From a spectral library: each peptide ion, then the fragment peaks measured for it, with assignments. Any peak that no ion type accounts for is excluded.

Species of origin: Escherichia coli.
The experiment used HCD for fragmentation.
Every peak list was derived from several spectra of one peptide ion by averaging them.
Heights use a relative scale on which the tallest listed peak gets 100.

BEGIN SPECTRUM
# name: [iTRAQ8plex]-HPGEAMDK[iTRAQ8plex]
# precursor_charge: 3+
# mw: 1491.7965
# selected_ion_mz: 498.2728
102.056 12% imm(E)
104.054 12% imm(M)
110.072 100% imm(H)
221.639 19% b1++
298.674 12% b3++
305.210 52% tag ion
349.199 14% y3++
363.198 21% b4++
414.276 54% a1
442.271 86% b1
451.318 53% y1
517.265 8% y7-H2O++
566.346 24% y2
697.390 14% y3
768.419 9% y4
954.492 13% y6
END SPECTRUM
Confidence in the match: very strong

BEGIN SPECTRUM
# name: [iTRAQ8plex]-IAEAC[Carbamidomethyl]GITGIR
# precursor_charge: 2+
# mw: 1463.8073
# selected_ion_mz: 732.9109
158.093 13% y1-NH3
175.120 57% y1
271.178 7% y2-NH3
305.211 34% tag ion
328.200 6% y3-NH3
345.226 10% y3
390.301 20% a1
418.296 81% b1
429.248 12% y4-NH3
446.275 13% y4
489.333 21% b2
616.382 13% y6
618.379 17% b3
689.413 8% b4
776.413 19% y7
847.453 37% y8
958.482 6% y9-H2O
976.494 38% y9
1019.551 7% b7
1047.532 100% y10
END SPECTRUM
Confidence in the match: very strong

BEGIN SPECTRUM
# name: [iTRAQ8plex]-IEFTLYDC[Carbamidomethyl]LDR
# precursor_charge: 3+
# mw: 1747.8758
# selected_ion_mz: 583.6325
102.056 31% imm(E)
133.044 14% imm(C(cam))
136.076 100% imm(Y)
158.093 9% y1-NH3
175.120 73% y1
187.145 16% internal TL-CO
215.140 7% internal TL
231.114 15% internal FT-H2O
249.126 8% internal FT
273.120 10% y2-NH3
276.066 12% internal DC[Carbamidomethyl]
279.099 7% internal YD
290.147 10% y2
305.211 36% tag ion
389.152 6% internal DC[Carbamidomethyl]L
390.300 13% a1
403.232 9% y3
418.296 81% b1
439.129 8% internal YDC[Carbamidomethyl]
519.345 11% a2
547.340 78% b2
563.263 50% y4
666.416 11% a3
678.291 42% y5
694.410 28% b3
777.445 33% b4-H2O
795.456 18% b4
841.355 63% y6
954.440 17% y7
1055.486 7% y8
END SPECTRUM
Confidence in the match: very strong